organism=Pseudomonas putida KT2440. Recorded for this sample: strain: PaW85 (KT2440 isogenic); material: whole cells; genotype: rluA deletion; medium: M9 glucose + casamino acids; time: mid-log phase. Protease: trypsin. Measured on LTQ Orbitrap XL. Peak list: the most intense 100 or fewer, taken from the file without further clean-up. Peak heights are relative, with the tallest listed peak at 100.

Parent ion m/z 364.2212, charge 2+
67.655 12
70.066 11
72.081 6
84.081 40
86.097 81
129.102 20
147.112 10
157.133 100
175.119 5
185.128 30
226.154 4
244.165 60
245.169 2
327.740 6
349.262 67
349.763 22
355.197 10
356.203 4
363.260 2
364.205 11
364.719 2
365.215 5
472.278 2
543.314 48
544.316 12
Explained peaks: 147.11 = y1, 244.17 = y2, 472.28 = y4, 543.31 = y5, 185.13 = b2, 129.10 = y1-18, 226.15 = y2-18, 355.20 = y3-18, 157.13 = a2, 70.07 = imm P, 72.08 = imm V, 84.08 = imm K-17, 86.10 = imm L/I, 245.17 = y2 iso1, 356.20 = y3-18 iso1, 544.32 = y5 iso1
Leading candidate: ALAVEPK
Reliability: confident
Competing matches: none
PTMs: none
Chemical formula: C33H58N8O10
Theoretical neutral mass: 726.4276 Da
Intensity explained: 77%
Bond coverage: 4 of 6
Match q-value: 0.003